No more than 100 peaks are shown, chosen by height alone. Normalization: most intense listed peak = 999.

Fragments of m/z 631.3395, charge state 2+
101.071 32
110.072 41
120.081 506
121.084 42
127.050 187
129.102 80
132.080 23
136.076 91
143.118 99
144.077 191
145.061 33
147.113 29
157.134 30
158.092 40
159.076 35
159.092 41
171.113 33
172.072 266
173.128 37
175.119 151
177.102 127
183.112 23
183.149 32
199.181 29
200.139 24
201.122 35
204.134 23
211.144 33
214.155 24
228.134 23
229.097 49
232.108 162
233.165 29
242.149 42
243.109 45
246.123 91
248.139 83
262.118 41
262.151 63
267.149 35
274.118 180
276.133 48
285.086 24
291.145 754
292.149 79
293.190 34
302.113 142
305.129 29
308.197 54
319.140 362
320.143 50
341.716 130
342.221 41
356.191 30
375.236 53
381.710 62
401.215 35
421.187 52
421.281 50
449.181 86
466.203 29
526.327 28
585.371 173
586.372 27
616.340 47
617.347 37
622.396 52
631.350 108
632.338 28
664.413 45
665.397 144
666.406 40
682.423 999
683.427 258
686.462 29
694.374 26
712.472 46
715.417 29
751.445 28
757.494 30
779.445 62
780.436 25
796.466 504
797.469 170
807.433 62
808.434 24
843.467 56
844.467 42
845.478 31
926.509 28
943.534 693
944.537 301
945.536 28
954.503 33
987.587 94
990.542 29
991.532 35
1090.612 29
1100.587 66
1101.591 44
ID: [Carbamidomethyl]-NFFNPPIISR (likely, 80%)
Neutral mass: 1260.664 Da
Labelled peaks: 120.081 = imm F, 121.084 = imm F isotope, 144.077 = a1, 158.092 = y1-17, 172.072 = b1, 173.128 = internal IS-28, 175.119 = y1, 183.112 = internal IS-18, 183.149 = internal PI-28, 201.122 = internal IS, 211.144 = internal PI, 262.118 = internal FN, 262.151 = y2, 291.145 = a2, 292.149 = a2 isotope, 293.190 = y5^2, 302.113 = b2-17, 308.197 = internal PPI, 319.140 = b2, 320.143 = b2 isotope, 341.716 = y6^2, 342.221 = y6^2 isotope, 375.236 = y3, 421.281 = internal PPII, 449.181 = b3-17, 466.203 = b3, 585.371 = y5, 586.372 = y5 isotope, 664.413 = y6-18, 665.397 = y6-17, 666.406 = y6-17 isotope, 682.423 = y6, 683.427 = y6 isotope, 779.445 = y7-17, 796.466 = y7, 797.469 = y7 isotope, 926.509 = y8-17, 943.534 = y8, 944.537 = y8 isotope, 945.536 = y8 2nd isotope, 1090.612 = y9

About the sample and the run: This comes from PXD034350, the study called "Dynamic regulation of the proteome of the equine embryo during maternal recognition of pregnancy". The sample was obtained from Equus caballus. Conditions of this sample: material: embryo (conceptus). Enzyme: trypsin. The fragmentation method was HCD, and the measurements were made on Q Exactive HF.